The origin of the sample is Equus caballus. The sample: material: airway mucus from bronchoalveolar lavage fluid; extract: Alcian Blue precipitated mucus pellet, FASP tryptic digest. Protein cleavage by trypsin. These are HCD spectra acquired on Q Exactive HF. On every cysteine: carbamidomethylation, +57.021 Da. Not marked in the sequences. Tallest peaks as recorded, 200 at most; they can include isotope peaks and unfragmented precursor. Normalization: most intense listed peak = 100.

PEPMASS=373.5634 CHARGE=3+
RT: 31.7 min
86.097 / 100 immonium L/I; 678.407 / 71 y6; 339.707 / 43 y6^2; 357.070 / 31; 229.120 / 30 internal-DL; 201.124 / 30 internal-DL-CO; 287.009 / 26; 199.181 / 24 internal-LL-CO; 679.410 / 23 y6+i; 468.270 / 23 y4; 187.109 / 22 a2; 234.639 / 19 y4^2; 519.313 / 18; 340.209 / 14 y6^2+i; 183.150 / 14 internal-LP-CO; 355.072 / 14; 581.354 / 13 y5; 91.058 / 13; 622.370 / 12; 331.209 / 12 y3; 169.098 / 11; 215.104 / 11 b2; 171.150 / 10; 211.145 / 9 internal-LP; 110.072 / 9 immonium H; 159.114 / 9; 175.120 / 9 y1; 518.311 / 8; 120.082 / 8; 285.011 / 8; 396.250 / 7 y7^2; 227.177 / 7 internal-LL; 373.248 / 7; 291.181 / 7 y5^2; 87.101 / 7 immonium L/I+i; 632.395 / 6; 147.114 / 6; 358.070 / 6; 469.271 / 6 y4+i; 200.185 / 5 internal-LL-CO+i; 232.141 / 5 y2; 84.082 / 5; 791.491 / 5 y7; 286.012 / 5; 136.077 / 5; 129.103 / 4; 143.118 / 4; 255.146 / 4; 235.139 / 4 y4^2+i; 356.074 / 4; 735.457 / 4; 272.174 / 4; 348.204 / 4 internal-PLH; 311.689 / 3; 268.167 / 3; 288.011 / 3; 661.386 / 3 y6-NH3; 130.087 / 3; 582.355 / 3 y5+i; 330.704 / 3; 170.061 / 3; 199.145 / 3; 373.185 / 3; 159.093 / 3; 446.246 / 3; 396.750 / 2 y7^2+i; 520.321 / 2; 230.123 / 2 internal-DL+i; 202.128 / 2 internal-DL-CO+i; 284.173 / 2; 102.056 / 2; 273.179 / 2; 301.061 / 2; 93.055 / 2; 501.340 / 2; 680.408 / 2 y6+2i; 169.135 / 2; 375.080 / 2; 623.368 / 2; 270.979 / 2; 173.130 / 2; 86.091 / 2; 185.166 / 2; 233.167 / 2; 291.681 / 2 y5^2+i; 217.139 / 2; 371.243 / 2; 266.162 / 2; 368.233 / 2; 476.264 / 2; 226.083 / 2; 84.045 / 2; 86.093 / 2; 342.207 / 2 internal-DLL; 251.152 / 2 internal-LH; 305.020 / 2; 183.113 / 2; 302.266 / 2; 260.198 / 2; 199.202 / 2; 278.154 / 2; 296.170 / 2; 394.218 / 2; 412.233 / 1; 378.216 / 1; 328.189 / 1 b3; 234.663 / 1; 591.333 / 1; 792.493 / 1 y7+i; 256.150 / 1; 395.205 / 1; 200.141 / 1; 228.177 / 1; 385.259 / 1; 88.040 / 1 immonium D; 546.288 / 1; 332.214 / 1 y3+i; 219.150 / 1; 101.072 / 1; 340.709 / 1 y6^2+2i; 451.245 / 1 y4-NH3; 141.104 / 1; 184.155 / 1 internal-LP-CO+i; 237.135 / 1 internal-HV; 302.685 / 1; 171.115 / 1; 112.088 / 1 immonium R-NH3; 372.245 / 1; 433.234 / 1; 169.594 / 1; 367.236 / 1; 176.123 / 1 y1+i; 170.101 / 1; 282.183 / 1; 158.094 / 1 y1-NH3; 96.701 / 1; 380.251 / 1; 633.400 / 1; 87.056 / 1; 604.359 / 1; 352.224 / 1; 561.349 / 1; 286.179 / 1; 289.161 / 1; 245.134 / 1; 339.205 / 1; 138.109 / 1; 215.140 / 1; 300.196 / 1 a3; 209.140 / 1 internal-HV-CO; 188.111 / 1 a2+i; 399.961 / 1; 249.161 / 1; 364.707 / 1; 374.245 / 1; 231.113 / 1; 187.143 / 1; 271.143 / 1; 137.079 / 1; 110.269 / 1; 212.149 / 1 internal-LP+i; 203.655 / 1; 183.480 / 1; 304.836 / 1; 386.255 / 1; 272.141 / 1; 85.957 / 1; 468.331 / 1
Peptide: VDLLPLHVGR, firm
Chemical formula: C51H87N15O13
Calculated monoisotopic mass: 1117.6608 Da
Precursor error: +6.8 ppm
Intensity explained: 61%
Source protein: Protein-glutamine gamma-glutamyltransferase 2 (TGM2, A0A9L0SHK9)
Residues: 592-601
Protein's organism: Equus caballus
Order taken from the database: V1-D2